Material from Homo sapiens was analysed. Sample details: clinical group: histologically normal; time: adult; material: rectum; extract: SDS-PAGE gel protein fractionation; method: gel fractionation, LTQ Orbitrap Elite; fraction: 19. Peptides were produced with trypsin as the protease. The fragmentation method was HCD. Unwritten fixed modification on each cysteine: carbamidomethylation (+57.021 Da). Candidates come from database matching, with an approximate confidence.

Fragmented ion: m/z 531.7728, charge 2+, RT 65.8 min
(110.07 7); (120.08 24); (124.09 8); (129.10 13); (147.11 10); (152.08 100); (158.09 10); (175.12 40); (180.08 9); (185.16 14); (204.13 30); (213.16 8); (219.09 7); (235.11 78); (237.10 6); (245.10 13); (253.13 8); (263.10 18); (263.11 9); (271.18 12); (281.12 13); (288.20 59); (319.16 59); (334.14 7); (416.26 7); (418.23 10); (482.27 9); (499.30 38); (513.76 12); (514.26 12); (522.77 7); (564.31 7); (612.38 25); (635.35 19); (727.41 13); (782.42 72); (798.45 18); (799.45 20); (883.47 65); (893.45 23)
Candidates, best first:
#1 [Acetyl]-HTFAFELR [confident, 99%]
Mods: acetylation on the N-terminus
Theoretical neutral mass: 1061.5294 Da
Error: +1.5 ppm
Protein match: Mast cell carboxypeptidase A (CPA3, P15088)
Location: 373-380
Fragment annotation:
ion	m/z
immonium H	110.07
immonium F	120.08
a(1)	152.08
y(1)-NH3	158.09
y(1)	175.12
b(1)	180.08
a(2)	253.13
b(2)-H2O	263.11
y(2)-NH3	271.18
b(2)	281.12
y(2)	288.20
prec-H2O^2	522.77
y(4)	564.31
y(5)	635.35
y(6)	782.42
y(7)	883.47